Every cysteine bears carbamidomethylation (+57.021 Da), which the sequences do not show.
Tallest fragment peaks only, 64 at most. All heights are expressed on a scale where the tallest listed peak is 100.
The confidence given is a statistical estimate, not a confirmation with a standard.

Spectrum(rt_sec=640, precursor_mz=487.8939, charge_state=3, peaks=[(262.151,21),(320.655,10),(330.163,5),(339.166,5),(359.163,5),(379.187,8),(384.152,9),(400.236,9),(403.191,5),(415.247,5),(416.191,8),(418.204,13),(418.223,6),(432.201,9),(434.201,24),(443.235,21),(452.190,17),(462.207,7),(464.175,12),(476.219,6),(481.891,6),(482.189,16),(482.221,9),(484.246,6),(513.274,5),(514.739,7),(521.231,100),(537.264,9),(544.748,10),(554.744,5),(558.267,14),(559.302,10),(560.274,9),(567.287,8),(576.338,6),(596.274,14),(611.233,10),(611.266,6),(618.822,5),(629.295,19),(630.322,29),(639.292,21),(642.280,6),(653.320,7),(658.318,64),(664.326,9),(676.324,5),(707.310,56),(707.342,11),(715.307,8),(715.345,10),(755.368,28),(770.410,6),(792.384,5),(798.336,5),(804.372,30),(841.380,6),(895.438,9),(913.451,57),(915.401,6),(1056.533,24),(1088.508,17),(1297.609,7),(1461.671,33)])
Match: DREKEPWSGDSR 90%
Mods: none
Formula: C60H92N20O23
Mass error: -3.1 ppm
Share of listed intensity explained: 47%
Backbone bonds with an ion: 5 of 11
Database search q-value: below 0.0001
Stretches of unproven order: D1-E5, G9-D10, S11-R12
Labelled peaks: 521.231 [y(5)]; 658.318 [b(5)]; 707.310 [y(6)]; 1461.671 [parent]; 804.372 [y(7)]; 630.322 [a(5)]; 755.368 [b(6)]; 434.201 [y(4)]; 262.151 [y(2)]; 320.655 [b(5)-18(2+)]; 384.152 [b(3)-17]; 482.221 [parent-17(3+)]; 416.191 [y(4)-18]; 514.739 [b(8)(2+)]; 481.891 [parent-18(3+)]; 915.401 [y(8)-18]; 359.163 [y(3)-18]

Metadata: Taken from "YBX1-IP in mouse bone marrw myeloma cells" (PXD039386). The sample analysed here came from Mus musculus. Conditions of this sample: material: bone marrow myeloma cells; treatment: immunoprecipitation with anti-YBX1 antibody; extract: YBX1 immunoprecipitate, in-gel trypsin digest. The digest was prepared with trypsin. The mass spectrometer used was Q Exactive HF, with CID as the fragmentation method.